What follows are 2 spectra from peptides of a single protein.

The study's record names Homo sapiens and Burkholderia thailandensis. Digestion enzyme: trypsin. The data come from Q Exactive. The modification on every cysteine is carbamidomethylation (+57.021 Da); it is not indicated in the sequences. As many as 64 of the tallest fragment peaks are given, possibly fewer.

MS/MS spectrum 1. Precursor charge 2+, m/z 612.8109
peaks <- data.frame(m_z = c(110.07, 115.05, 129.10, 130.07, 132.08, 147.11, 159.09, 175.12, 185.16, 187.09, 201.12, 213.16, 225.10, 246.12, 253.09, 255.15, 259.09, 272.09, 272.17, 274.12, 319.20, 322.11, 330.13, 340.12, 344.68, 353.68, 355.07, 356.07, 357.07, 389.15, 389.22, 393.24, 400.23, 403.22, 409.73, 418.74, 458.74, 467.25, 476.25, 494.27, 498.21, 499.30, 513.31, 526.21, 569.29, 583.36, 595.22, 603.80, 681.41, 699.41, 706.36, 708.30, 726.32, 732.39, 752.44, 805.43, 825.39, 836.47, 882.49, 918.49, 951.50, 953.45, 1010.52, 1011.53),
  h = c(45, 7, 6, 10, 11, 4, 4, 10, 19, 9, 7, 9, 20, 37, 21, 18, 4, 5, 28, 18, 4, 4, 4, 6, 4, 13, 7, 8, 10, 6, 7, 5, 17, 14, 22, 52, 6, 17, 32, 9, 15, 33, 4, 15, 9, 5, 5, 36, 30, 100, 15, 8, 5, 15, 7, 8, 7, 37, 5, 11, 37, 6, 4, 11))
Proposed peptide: SWDHSIVQPR
How sure: 0.99
Fragment annotation: 110.07 Imm-H; 159.09 Imm-W; 175.12 y1; 185.16 int IV-CO; 201.12 int SI; 213.16 int IV; 225.10 int HS; 246.12 a2; 253.09 int DH; 255.15 y2-NH3; 272.17 y2; 274.12 b2; 322.11 int DHS-H2O; 340.12 int DHS; 389.15 b3; 400.23 y3; 409.73 y7-H2O 2+; 418.74 y7 2+; 467.25 y8-H2O 2+; 476.25 y8 2+; 498.21 a4; 499.30 y4; 526.21 b4; 569.29 y9 2+; 603.80 prec-H2O 2+; 681.41 y6-H2O; 699.41 y6; 708.30 b6-H2O; 726.32 b6; 825.39 b7; 836.47 y7; 951.50 y8; 953.45 b8

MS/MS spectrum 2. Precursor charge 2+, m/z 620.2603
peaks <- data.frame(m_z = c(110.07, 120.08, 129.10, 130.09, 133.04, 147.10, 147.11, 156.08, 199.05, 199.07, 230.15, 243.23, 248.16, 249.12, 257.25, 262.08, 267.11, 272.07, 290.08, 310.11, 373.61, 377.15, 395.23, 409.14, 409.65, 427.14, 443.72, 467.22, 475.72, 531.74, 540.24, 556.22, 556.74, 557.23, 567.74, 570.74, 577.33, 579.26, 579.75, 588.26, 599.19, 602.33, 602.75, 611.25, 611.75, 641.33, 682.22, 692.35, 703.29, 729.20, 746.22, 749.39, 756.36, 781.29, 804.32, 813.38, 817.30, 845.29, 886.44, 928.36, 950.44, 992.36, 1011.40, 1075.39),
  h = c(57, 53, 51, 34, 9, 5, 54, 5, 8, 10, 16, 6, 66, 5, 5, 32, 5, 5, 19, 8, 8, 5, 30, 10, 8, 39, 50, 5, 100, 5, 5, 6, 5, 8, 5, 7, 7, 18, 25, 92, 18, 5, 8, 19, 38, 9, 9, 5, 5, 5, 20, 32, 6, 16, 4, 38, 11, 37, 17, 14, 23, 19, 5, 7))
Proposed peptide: CEHGDM(ox)VFTK
How sure: 0.99
Fragment annotation: 110.07 Imm-H; 120.08 Imm-F; 129.10 y1-H2O; 130.09 y1-NH3; 133.04 a1; 147.11 y1; 230.15 y2-H2O; 248.16 y2; 249.12 int FT; 262.08 a2; 267.11 int EH; 272.07 b2-H2O; 290.08 b2; 310.11 int HGD; 373.61 b6 2+; 395.23 y3; 427.14 b3; 443.72 y8-CH4SO 2+; 475.72 y8 2+; 531.74 y9-NH3 2+; 540.24 y9 2+; 577.33 y5-CH4SO; 588.26 prec-CH4SO 2+; 599.19 b5; 611.25 prec-H2O 2+; 611.75 prec-NH3 2+; 641.33 y5; 682.22 b6-CH4SO; 746.22 b6; 749.39 y7-CH4SO; 756.36 y6; 781.29 b7-CH4SO; 813.38 y7; 817.30 a7; 845.29 b7; 886.44 y8-CH4SO; 928.36 b8-CH4SO; 950.44 y8; 992.36 b8

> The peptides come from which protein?
Type VI secretion system effector, Hcp1 family protein (C7S16_4038, A0AAW9D620, Burkholderia thailandensis).

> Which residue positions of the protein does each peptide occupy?
SWDHSIVQPR (30-39), CEHGDMVFTK (54-63).

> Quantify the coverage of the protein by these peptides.
The peptides cover 20 of the 167 residues, i.e. 12%.